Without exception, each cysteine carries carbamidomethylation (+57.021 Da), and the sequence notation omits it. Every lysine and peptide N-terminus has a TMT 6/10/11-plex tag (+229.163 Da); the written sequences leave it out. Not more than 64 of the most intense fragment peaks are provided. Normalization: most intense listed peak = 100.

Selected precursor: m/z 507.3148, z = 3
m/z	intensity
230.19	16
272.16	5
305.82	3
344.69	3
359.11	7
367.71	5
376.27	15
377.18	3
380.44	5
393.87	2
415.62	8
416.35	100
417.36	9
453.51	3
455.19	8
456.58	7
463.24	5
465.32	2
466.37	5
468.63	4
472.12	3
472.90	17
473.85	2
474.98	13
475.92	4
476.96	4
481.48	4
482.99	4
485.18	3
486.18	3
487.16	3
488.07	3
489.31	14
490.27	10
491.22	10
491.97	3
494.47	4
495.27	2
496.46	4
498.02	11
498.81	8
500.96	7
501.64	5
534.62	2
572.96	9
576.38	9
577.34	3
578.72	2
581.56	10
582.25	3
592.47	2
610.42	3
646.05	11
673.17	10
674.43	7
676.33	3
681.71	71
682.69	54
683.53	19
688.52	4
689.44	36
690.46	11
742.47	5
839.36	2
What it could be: {"EKDLAEK": 0.85}
Modifications: only the fixed ones
Chemical formula: C59[13C]12H121N12[15N]3O20
Calculated monoisotopic mass: 1518.9226 Da
Error: -0.0 ppm
Organism: Homo sapiens
Stretches of unproven order: K2-D3, A5-E6
Annotated peaks: 376.27 -> y1, 377.18 -> y1 isotope, 416.35 -> b3++, 472.90 -> b4++, 572.96 -> b6++, 576.38 -> y3, 577.34 -> y3 isotope, 581.56 -> y6++, 688.52 -> a2, 689.44 -> y4, 690.46 -> y4 isotope

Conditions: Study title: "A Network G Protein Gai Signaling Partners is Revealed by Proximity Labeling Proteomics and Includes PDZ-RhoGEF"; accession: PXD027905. Sample: Homo sapiens. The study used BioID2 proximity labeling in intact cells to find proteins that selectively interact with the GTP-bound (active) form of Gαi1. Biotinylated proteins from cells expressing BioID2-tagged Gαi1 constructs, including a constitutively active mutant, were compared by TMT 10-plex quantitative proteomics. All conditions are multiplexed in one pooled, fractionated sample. Proteins were proteolysed with trypsin. Run on Orbitrap Fusion, fragmented with CID. Fragments were measured at unit resolution, so match them within 0.5 m/z.